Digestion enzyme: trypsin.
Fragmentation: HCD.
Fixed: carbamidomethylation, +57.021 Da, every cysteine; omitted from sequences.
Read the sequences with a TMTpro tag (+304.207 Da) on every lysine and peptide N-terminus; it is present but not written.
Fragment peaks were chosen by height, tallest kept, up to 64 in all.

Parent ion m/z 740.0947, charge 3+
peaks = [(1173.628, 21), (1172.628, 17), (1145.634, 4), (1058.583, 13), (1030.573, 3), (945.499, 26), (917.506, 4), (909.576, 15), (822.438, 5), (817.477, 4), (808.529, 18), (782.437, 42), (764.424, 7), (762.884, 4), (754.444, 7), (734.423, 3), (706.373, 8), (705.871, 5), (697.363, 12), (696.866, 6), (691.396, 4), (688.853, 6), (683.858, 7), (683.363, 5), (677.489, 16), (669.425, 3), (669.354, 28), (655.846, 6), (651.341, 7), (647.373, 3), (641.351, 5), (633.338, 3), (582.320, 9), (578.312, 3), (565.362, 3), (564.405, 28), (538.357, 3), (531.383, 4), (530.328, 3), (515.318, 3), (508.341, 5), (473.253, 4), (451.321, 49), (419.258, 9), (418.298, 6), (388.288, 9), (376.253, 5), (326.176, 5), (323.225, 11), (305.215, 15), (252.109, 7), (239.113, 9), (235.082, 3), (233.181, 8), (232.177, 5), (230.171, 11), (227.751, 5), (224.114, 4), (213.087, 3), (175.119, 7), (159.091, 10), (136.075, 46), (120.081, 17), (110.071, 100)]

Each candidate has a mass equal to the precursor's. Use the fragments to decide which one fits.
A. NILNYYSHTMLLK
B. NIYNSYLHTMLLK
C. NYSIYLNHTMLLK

Option C. The number of matched b and y ions is 8 for A, 8 for B and 13 for C.

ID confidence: probable
Identified fragments: 110.071: imm H, 136.075: imm Y, 224.114: internal-NH-CO, 239.113: internal-HT, 252.109: internal-NH, 305.215: cleaved tag, 419.258: b1, 451.321: y1, 564.405: y2, 582.320: b2, 651.341: b3-H2O, 669.354: b3, 677.489: y3, 696.866: b9-H2O²⁺, 697.363: b9-NH3²⁺, 705.871: b9²⁺, 706.373: b9²⁺ iso1, 754.444: a4, 762.884: b10-NH3²⁺, 764.424: b4-H2O, 782.437: b4, 808.529: y4, 909.576: y5, 917.506: a5, 945.499: b5, 1058.583: b6, 1172.628: b7, 1173.628: b7 iso1